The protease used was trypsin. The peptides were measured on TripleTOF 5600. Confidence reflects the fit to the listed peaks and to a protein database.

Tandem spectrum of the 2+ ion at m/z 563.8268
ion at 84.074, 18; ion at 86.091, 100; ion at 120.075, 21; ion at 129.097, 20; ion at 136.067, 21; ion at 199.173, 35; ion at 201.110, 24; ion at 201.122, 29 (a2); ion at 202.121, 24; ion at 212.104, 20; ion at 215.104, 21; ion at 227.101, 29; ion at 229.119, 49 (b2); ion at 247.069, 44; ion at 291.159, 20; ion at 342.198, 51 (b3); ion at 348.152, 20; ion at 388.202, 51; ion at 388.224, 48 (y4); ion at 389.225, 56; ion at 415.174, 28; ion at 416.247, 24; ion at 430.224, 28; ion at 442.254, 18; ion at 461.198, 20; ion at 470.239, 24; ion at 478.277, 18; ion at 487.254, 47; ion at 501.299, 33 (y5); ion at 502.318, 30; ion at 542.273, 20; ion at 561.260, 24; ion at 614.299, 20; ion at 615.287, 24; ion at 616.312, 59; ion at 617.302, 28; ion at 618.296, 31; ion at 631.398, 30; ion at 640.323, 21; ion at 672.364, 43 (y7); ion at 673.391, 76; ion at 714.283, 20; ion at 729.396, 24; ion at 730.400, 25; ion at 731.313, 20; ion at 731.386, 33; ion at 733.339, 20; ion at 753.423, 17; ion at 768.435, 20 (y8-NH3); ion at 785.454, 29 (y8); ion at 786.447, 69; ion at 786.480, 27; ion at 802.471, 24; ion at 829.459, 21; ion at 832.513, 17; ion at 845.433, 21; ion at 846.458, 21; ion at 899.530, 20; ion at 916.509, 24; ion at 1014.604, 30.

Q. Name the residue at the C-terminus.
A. Lysine, written K.

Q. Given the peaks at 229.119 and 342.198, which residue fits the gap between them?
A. Measured gap 113.079 versus residue mass 113.084: a match to leucine or isoleucine (L/I).

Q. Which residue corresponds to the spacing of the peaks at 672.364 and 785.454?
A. With a residue mass of 113.084, leucine or isoleucine (L/I) matches the gap of 113.090.

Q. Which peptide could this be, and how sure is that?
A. LDLLGNLPGSK
ID confidence: 99%

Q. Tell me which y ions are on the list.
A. y4, y5, y7 and y8.